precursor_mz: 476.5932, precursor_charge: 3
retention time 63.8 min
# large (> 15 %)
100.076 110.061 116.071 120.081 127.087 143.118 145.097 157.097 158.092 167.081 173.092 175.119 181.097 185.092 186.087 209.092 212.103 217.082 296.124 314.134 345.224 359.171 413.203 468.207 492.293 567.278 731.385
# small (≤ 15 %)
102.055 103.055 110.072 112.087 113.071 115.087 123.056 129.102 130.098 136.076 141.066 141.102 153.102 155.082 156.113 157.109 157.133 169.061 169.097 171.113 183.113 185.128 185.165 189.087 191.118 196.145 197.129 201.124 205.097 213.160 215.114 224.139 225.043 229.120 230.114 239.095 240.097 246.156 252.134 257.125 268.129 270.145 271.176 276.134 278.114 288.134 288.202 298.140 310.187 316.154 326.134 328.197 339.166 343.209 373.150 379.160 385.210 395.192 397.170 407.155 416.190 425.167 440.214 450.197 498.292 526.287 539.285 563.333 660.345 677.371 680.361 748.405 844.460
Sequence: ATPS[-18.0106]EVLANAFGLR
Estimated confidence: low, 50%
Other candidates: ATPSE[-18.0106]VLANAFGLR (very low, 35%)
Interpreted peaks, taking the likeliest candidate:
m/z 102.055: immonium E
m/z 112.087: immonium R-NH3
m/z 120.081: immonium F
m/z 145.097: a(2)
m/z 155.082: b(2)-H2O
m/z 157.109: y(1)-H2O
m/z 158.092: y(1)-NH3
m/z 173.092: b(2)
m/z 175.119: y(1)
m/z 252.134: b(3)-H2O
m/z 257.125: int(ANA)
m/z 268.129: int(TPS[-18.0106])
m/z 270.145: b(3)
m/z 271.176: y(2)-NH3
m/z 276.134: int(AFG)
m/z 278.114: int(PS[-18.0106]E-H2O)
m/z 288.202: y(2)
m/z 296.124: int(PS[-18.0106]E)
m/z 298.140: int(S[-18.0106]EV)
m/z 328.197: y(3)-NH3
m/z 339.166: b(4)
m/z 345.224: y(3)
m/z 395.192: int(PS[-18.0106]EV)
m/z 397.170: int(TPS[-18.0106]E)
m/z 440.214: a(5)
m/z 450.197: b(5)-H2O
m/z 468.207: b(5)
m/z 492.293: y(4)
m/z 539.285: a(6)
m/z 563.333: y(5)
m/z 567.278: b(6)
m/z 660.345: y(6)-NH3
m/z 677.371: y(6)
m/z 680.361: b(7)
m/z 731.385: y(7)-NH3
m/z 748.405: y(7)
m/z 844.460: y(8)-NH3

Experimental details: The proteins were cleaved with trypsin. Fragmentation | HCD.